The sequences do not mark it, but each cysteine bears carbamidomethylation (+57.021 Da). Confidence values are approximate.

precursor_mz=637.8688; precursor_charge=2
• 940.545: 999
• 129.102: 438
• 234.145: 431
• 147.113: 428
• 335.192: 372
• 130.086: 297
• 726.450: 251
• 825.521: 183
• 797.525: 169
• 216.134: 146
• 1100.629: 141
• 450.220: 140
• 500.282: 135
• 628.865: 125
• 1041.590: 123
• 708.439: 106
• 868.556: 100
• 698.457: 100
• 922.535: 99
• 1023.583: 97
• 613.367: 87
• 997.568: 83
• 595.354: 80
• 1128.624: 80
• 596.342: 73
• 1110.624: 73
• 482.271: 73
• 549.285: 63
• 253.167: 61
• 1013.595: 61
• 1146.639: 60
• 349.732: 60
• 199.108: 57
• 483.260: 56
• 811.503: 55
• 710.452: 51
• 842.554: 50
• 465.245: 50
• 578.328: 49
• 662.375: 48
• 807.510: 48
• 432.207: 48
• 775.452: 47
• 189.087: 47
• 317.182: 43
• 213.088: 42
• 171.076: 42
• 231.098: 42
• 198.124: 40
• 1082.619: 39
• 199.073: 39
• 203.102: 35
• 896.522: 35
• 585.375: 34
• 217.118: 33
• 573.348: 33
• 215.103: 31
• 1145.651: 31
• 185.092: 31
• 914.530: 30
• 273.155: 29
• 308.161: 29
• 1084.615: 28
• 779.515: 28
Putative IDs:
- ETLRLLVDTSK (confidence 99%)
Matched intensity: 86% | Bonds covered: 9 of 10 | Order not fixed by the main ion series: L3-R4
Fragment annotation: 940.55 [b8]; 129.10 [y1-H2O]; 234.15 [y2]; 147.11 [y1]; 335.19 [y3]; 130.09 [y1-NH3]; 726.45 [b6]; 825.52 [b7]; 797.53 [a7]; 216.13 [y2-H2O]; 1100.63 [a10]; 450.22 [y4]; 500.28 [b4]; 628.87 [precursor-H2O(2+)]; 1041.59 [b9]; 708.44 [b6-H2O]; 698.46 [a6]; 922.54 [b8-H2O]; 1023.58 [b9-H2O]; 613.37 [b5]; 595.35 [b5-H2O]; 1128.62 [b10]; 596.34 [b5-NH3]; 1110.62 [b10-H2O]; 482.27 [b4-H2O]; 549.29 [y5]; 1013.60 [a9]; 483.26 [b4-NH3]; 662.38 [y6]; 807.51 [b7-H2O]; 432.21 [y4-H2O]; 775.45 [y7]; 189.09 [int. TS]; 317.18 [y3-H2O]; 213.09 [b2-H2O]; 171.08 [int. TS-H2O]; 231.10 [b2]; 203.10 [a2]; 585.38 [a5]; 217.12 [y2-NH3]; 573.35 [y10(2+)]; 215.10 [int. VD]; 914.53 [y8-NH3]

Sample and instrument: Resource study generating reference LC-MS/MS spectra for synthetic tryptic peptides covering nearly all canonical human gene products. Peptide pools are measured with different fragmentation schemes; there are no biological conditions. Sample details: run type: standard. Peptides were fragmented with HCD. Sample: chemically synthesised peptides.